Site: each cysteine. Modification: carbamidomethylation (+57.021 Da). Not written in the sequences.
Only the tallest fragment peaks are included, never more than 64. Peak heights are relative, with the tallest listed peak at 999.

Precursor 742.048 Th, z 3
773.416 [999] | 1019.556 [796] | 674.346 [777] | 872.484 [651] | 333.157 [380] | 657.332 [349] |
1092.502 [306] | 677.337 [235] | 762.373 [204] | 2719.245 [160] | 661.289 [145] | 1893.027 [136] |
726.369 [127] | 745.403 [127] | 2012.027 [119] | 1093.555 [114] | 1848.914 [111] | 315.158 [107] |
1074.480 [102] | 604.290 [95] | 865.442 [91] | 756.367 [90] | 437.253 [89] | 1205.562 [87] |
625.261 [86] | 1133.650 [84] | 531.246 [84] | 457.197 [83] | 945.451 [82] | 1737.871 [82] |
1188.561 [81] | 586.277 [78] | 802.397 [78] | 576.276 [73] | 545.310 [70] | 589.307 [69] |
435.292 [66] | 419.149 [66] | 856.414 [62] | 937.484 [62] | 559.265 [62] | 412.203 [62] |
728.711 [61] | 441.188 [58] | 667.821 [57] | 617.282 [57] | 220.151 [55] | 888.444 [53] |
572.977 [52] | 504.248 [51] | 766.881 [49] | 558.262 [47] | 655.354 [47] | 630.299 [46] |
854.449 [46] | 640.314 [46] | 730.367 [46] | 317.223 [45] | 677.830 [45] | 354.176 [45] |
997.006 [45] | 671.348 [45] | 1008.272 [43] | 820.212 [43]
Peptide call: NAFVGSVSSNEIFVVENNVAK, probability 99%
Mods: none | Molecular formula: C98H154N26O33 | Theoretical neutral mass: 2223.1172 Da | Matched intensity: 60% | Backbone bonds with an ion: 10 of 20 | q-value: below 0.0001 | From protein: RND family efflux transporter, MFP subunit (SAMN05444388_101683, A0A1M5H362) | Protein positions: 291-311 | Taxon: Flavobacterium johnsoniae | Residues the ladder does not order: N1-F3, V4-S6, V7-S8, S9-E11, V19-K21
Annotation: y3 317.223; b3 333.157; int NEIF 504.248; y5 545.310; b6-H2O 558.262; b6 576.276; b7-H2O 657.332; y6 674.346; b8 762.373; y14-NH3++ 766.881; y7 773.416; y8 872.484; y17-NH3++ 888.444; y18-H2O++ 937.484; b10-H2O 945.451; y9 1019.556; b11-H2O 1074.480; b11 1092.502; b12-NH3 1188.561; b12 1205.562

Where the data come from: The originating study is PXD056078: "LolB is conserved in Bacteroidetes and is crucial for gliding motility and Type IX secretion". The biological source of the sample is Flavobacterium johnsoniae. The digest was prepared with trypsin. Measurements were performed with timsTOF Pro as the instrument.